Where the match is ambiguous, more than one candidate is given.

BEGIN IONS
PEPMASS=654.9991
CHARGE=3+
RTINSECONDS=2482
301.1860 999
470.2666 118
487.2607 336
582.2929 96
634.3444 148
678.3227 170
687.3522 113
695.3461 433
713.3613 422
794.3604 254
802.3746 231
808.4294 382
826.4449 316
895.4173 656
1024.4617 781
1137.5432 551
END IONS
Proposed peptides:
  QSLVNGGGIIETC(+57.02)FWPGK, probability 0.90
Modified residues: carbamidomethylation on C13; Chemical formula: C88H135N23O26S; Theoretical neutral mass: 1961.9669 Da; Share of listed intensity explained: 84%; Cleavages seen: 7 of 17; Observed mass: 1961.975 Da
Explained peaks: y3 = 301.19; b6-NH3 = 582.29; y5 = 634.34; b8-H2O = 695.35; b8 = 713.36; y6 = 794.36; b9-H2O = 808.43; b9 = 826.44; y7 = 895.42; y8 = 1024.46; y9 = 1137.54

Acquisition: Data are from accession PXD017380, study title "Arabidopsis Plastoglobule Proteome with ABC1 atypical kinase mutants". Organism of origin: Arabidopsis thaliana. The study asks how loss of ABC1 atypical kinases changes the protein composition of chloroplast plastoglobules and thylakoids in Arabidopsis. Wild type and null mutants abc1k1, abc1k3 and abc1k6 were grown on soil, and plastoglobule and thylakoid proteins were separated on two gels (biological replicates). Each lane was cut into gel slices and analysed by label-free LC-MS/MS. Conditions of this sample: strain: Col-0; time: 2.5 weeks growth; medium: soil, 16 hour photoperiod. The protease used was trypsin. The measurements were made on Q Exactive.